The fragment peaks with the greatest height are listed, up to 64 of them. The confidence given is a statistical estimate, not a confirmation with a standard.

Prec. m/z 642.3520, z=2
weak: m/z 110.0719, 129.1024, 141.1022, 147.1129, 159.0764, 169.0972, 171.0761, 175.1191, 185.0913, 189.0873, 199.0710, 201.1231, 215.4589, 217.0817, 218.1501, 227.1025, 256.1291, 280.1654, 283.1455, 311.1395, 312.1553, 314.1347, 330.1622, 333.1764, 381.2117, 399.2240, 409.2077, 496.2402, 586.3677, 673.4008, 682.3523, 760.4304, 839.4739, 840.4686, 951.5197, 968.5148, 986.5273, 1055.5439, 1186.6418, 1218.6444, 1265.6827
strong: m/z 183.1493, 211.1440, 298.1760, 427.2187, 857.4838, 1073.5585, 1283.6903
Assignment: PISEPSSPSKVR
Posterior probability: 99%
PTMs: none
Molecular formula: C55H94N16O19
Matched intensity: 88%
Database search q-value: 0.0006
Species: Brachypodium distachyon
Measured neutral mass: 1282.689 Da
Termini: one end was not made by the enzyme
What each peak is:
y1: 175.1191
a2: 183.1493
PS internal: 185.0913
SE-CO internal: 189.0873
SE-H2O internal: 199.0710
IS internal: 201.1231
b2: 211.1440
SE internal: 217.0817
EP internal: 227.1025
b3-H2O: 280.1654
b3: 298.1760
SEP internal: 314.1347
a4: 399.2240
b4-H2O: 409.2077
b4: 427.2187
y5: 586.3677
y6: 673.4008
y7: 760.4304
y8-H2O: 839.4739
y8: 857.4838
y9-H2O: 968.5148
y9: 986.5273
y10-H2O: 1055.5439
y10: 1073.5585
y11: 1186.6418
precursor: 1283.6903

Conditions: Sample from Brachypodium distachyon. Co-IP eluates run briefly on 12.5% SDS-PAGE, excised as single band, reduced, alkylated, in-gel trypsin digested; nanoLC on C18 PepMap 25 cm, 30 min gradient; Q Exactive HF-X top-15 DDA with HCD. The protease here was trypsin. Fragment m/z values are singly charged equivalents where a charge could be assigned, and as recorded otherwise.